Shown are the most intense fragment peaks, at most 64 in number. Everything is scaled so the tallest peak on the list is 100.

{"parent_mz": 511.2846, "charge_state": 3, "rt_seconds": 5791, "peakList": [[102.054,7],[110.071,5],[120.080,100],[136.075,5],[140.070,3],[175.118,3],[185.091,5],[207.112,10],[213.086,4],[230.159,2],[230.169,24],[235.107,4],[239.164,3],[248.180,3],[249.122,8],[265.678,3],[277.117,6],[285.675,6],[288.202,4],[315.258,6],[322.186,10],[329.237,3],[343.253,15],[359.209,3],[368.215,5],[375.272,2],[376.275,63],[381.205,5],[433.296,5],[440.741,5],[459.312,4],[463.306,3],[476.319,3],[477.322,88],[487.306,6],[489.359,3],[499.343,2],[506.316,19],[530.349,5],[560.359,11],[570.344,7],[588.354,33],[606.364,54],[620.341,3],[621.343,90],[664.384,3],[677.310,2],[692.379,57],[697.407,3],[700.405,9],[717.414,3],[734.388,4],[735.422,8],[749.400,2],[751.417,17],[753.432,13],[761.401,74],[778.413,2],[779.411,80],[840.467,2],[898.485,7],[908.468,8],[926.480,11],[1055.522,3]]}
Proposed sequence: [+229.1629]-IYDADTFTK[+229.1629] (prob. 99%)
PTMs: a TMT 6/10/11-plex tag on the N-terminus and a TMT 6/10/11-plex tag on K9; Elemental formula: C65[13C]8H112N12[15N]2O21; Cleavages seen: 6 of 8; Species: Felis catus
Marked peaks: 120.080 = imm F, 136.075 = imm Y, 230.159 = y_2-18(2+), 230.169 = cleaved tag, 239.164 = y_2(2+), 249.122 = internal-TF, 315.258 = a_1, 343.253 = b_1, 376.275 = y_1, 459.312 = y_2-18, 477.322 = y_2, 506.316 = b_2, 621.343 = b_3, 664.384 = a_4, 692.379 = b_4, 840.467 = y_5, 1055.522 = b_7

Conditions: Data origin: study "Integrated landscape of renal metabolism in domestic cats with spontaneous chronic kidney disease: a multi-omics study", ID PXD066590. This sample is of Felis catus origin. Sample details: material: kidney cortex. Proteins were subjected to digestion with trypsin. Data acquired on Orbitrap Fusion Lumos.